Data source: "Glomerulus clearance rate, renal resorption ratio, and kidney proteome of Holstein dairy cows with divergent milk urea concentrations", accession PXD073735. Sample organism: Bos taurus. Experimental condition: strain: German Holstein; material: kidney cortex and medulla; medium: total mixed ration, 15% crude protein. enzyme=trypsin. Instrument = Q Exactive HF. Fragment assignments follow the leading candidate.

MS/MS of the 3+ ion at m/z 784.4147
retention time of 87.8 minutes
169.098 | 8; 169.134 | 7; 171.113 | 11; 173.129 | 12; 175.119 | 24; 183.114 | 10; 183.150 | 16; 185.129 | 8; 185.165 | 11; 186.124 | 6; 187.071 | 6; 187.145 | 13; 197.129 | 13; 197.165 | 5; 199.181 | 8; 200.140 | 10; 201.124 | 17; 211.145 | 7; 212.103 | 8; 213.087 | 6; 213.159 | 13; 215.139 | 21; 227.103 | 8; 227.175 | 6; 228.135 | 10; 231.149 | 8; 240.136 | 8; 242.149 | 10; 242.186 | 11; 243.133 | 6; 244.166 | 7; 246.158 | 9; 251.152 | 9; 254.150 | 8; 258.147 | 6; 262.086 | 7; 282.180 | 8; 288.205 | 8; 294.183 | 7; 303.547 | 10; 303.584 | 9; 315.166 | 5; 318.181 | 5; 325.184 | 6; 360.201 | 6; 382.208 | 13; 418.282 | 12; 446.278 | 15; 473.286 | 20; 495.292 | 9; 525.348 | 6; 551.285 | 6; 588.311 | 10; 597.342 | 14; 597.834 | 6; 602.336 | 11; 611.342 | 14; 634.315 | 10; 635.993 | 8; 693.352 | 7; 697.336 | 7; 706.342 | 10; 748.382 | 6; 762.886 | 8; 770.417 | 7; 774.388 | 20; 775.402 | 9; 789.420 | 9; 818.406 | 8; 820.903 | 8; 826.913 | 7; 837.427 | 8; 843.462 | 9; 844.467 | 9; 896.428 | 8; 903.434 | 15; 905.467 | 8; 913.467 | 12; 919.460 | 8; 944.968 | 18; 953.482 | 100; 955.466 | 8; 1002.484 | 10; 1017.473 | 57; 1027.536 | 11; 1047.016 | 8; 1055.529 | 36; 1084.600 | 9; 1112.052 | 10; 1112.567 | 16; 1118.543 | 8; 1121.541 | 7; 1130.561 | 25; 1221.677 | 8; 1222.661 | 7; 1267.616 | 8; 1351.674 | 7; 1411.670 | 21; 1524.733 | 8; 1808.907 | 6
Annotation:
internal-LG 171.113
y_1+ 175.119
internal-VQ-CO 200.140
internal-VQ 228.135
internal-IGS-H2O 240.136
internal-QI 242.149
b_2+ 242.186
y_2+ 246.158
internal-HI 251.152
internal-PGV 254.150
internal-IGS 258.147
b_3-NH3+ 282.180
internal-LGF 318.181
y_3+ 360.201
internal-PGVQ 382.208
a_4+ 418.282
b_4+ 446.278
y_4+ 473.286
internal-PGVQI 495.292
y_5+ 588.311
b_12-H2O++ 602.336
b_12++ 611.342
y_10++ 634.315
y_12-H2O++ 697.336
y_12++ 706.342
y_13++ 762.886
y_6+ 774.388
b_15++ 789.420
y_14-NH3++ 818.406
y_14++ 826.913
y_7+ 903.434
y_17-NH3++ 944.968
y_17++ 953.482
y_8+ 1017.473
y_19-NH3++ 1047.016
y_19++ 1055.529
y_9+ 1130.561
b_12+ 1221.677
y_10+ 1267.616
y_12+ 1411.670
y_16+ 1808.907
Candidates:
1. KLGFPGVQIGSHINEWDLNAR, probability 0.99
Molecular formula: C106H163N31O30; Monoisotopic mass: 2350.2182 Da; Precursor mass error: +1.7 ppm; Protein match: 2-amino-3-carboxymuconate-6-semialdehyde decarboxylase (ACMSD, Q0II68); Position in protein: 135-155; Organism: Bos taurus